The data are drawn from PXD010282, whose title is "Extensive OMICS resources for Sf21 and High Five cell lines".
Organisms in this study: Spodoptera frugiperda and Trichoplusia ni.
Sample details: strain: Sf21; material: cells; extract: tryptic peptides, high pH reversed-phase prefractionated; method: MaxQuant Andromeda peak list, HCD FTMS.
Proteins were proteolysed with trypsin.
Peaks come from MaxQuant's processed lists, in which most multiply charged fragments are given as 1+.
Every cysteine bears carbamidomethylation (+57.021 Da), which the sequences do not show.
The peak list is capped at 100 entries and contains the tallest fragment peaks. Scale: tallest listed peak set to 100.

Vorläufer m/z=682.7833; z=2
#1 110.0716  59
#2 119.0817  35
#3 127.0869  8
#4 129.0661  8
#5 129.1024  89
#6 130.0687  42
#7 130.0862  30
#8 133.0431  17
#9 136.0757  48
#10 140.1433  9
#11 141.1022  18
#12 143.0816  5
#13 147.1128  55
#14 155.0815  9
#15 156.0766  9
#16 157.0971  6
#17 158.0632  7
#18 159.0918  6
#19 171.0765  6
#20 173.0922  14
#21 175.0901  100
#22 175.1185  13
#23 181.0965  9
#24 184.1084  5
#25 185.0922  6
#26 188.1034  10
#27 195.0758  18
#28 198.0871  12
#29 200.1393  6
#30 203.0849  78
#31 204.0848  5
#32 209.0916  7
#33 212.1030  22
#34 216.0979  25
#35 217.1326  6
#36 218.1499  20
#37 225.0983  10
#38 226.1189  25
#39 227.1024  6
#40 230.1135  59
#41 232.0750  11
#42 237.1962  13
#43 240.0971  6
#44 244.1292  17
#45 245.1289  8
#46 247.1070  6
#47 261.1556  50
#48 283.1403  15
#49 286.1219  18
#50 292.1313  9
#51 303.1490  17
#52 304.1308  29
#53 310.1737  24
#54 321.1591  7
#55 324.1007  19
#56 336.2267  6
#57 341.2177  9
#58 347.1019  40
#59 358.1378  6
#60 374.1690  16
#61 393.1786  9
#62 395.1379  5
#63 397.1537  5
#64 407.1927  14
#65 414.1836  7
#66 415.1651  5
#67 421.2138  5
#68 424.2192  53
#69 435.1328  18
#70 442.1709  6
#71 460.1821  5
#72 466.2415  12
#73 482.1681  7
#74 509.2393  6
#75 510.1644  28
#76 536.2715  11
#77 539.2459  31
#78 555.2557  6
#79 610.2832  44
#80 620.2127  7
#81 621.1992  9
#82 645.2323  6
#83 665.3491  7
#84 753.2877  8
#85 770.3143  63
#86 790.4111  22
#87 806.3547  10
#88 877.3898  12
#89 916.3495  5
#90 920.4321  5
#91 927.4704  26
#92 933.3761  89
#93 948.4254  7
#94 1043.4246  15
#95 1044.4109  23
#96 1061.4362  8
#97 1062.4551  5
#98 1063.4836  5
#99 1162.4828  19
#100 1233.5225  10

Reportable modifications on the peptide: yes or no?
No modification to report.

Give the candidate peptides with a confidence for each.
MATQYCADYNK (99%)

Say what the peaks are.
- y1, 147.1128
- y2, 261.1556
- y3, 424.2192
- y4, 539.2459
- y5, 610.2832
- y6, 770.3143
- y7, 933.3761
- y8, 1061.4362
- y9, 1162.4828
- y10, 1233.5225
- b2, 203.0849
- b3, 304.1308
- y1-H2O, 129.1024
- y1-NH3, 130.0862
- y2-NH3, 244.1292
- y3-NH3, 407.1927
- y6-NH3, 753.2877
- y7-NH3, 916.3495
- y8-H2O, 1043.4246
- y8-NH3, 1044.4109
- b3-H2O, 286.1219
- b4-H2O, 414.1836
- b4-NH3, 415.1651
- a2, 175.0901
- internal AT-H2O, 155.0815
- internal AT, 173.0922
- internal TQ-H2O, 212.1030
- internal TQ, 230.1135
- internal CA, 232.0750
- internal QY, 292.1313
- internal YC, 324.1007
- internal CAD, 347.1019
- internal TQY, 393.1786
- internal YCA, 395.1379
- internal YCAD, 510.1644
- imm(C(cam)), 133.0431
- imm(Y), 136.0757

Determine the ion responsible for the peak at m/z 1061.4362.
It is y8 at m/z 1061.4362: the last 8 residues (QYCADYNK), charge 1+.

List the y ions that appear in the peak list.
y1, y2, y3, y4, y5, y6, y7, y8, y9 and y10.

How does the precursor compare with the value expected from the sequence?
-1.2 ppm, based on a calculated m/z of 682.7841.